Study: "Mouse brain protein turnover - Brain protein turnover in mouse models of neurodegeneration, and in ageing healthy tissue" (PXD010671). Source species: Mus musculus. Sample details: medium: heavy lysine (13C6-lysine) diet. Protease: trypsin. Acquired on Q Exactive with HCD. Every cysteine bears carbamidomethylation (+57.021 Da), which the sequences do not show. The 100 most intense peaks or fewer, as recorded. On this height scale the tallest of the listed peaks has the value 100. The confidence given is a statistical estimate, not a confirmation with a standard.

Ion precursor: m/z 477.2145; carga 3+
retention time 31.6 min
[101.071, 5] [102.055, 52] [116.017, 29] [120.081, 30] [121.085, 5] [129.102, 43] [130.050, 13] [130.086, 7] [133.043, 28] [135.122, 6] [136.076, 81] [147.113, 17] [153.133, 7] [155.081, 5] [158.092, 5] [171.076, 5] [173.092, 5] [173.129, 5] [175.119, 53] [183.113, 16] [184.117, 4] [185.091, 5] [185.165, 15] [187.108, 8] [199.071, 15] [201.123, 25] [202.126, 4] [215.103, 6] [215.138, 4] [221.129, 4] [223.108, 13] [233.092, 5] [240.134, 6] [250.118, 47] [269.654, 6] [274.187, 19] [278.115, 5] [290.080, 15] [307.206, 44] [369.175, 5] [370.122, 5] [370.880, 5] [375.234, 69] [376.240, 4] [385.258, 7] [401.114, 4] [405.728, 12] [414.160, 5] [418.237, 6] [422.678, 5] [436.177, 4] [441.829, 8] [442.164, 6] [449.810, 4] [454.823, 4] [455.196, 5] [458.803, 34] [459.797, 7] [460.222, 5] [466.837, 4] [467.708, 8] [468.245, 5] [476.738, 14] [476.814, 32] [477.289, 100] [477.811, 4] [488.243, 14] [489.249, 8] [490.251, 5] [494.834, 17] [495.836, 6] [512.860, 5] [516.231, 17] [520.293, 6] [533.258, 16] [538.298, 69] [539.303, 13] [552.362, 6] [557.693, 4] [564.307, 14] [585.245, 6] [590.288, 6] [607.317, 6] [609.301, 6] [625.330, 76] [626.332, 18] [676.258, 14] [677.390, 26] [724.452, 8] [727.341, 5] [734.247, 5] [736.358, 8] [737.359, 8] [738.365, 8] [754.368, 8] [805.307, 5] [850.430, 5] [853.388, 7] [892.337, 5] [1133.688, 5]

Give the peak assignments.
175.119  y1
274.187  y2
375.234  y3
538.298  y4
269.654  y4(2+)
625.330  y5
754.368  y6
516.231  b4
676.258  b5
805.307  b6
892.337  b7
158.092  y1-NH3
520.293  y4-H2O
607.317  y5-H2O
736.358  y6-H2O
737.359  y6-NH3
240.134  b2-H2O
369.175  b3-H2O
185.091  b3-H2O(2+)
102.055  imm. E
133.043  imm. C(cam)
136.076  imm. Y
376.240  y3 13C
539.303  y4 13C
626.332  y5 13C

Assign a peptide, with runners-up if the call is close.
KEEECESYTVR (prob. 99%)

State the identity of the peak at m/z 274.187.
Peak m/z 274.187 -> y2: the last 2 residues (VR), charge 1+.

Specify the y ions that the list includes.
y1, y2, y3, y4, y5 and y6.

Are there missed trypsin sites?
Number missed: 1, directly after K1.